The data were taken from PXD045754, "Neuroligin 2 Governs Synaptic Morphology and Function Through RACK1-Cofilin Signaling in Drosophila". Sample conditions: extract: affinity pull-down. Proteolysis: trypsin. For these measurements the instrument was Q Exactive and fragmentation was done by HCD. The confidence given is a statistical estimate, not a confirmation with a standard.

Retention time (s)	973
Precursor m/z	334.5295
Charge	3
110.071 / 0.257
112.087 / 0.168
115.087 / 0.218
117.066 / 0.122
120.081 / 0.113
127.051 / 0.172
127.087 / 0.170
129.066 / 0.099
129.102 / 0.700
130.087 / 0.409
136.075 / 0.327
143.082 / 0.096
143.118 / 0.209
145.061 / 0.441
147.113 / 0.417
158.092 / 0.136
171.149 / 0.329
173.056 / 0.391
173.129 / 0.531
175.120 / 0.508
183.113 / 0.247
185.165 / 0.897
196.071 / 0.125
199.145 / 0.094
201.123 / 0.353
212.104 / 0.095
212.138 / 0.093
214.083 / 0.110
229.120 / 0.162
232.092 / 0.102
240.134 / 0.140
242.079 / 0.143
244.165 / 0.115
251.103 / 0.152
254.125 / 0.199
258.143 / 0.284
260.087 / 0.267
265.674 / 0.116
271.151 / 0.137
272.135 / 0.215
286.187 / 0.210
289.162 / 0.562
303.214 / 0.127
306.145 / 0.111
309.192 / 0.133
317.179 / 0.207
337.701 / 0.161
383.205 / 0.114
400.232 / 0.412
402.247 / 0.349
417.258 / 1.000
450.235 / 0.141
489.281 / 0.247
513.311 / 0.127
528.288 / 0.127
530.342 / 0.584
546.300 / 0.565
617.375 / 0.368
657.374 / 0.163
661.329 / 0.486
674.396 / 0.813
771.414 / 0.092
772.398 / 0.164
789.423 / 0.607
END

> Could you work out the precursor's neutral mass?
It is 1000.567 Da, since (m/z − 1.00728) × 3 gives that value.

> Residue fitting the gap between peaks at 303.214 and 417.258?
The gap is 114.044, which matches asparagine (N), residue mass 114.043.

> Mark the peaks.
147.113,y1 +K
303.214,y2 +R
417.258,y3 +N
530.342,y4 +I
265.674,y4²⁺
617.375,y5 +S
309.192,y5²⁺
674.396,y6 +G
337.701,y6²⁺
789.423,y7 +D
129.102,y1-H2O
130.087,y1-NH3
286.187,y2-NH3
400.232,y3-NH3
513.311,y4-NH3
657.374,y6-NH3
771.414,y7-H2O
772.398,y7-NH3
185.165,a2
240.134,GSI-H2O internal
242.079,DGS-H2O internal
258.143,GSI internal
260.087,DGS internal
112.087,imm(R-NH3)

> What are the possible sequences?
{"VIDGSINRK": "99%"}

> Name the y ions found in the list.
y1, y2, y3, y4, y5, y6 and y7.